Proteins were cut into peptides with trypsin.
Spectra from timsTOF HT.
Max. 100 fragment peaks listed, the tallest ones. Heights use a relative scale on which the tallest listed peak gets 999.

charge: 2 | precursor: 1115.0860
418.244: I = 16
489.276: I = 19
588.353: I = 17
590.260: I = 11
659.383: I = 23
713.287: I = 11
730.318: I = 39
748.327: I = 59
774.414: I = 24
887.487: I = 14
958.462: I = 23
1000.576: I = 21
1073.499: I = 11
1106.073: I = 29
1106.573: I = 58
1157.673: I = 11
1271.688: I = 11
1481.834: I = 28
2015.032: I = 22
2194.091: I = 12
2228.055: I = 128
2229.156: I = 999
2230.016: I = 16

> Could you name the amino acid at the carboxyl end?
The residue is arginine (R).

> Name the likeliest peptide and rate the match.
ITC[+57.0215]TNGTPIDGVLIN[+0.9840]AVASVGR
Posterior probability: 99%

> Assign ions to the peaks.
2229.156 = precursor | 748.327 = b7 | 1106.573 = precursor-NH3++ | 730.318 = b7-H2O | 1106.073 = precursor-H2O++ | 1481.834 = y15 | 774.414 = y8 | 659.383 = y7 | 958.462 = b9 | 2015.032 = y20 | 1000.576 = y10 | 489.276 = y5 | 588.353 = y6 | 418.244 = y4 | 887.487 = y9 | 1073.499 = b10 | 590.260 = b5 | 1271.688 = y13

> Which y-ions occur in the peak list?
y4, y5, y6, y7, y8, y9, y10, y13, y15 and y20.

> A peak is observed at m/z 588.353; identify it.
mz=588.353; ion=y6; description=the last 6 residues (VASVGR), charge 1+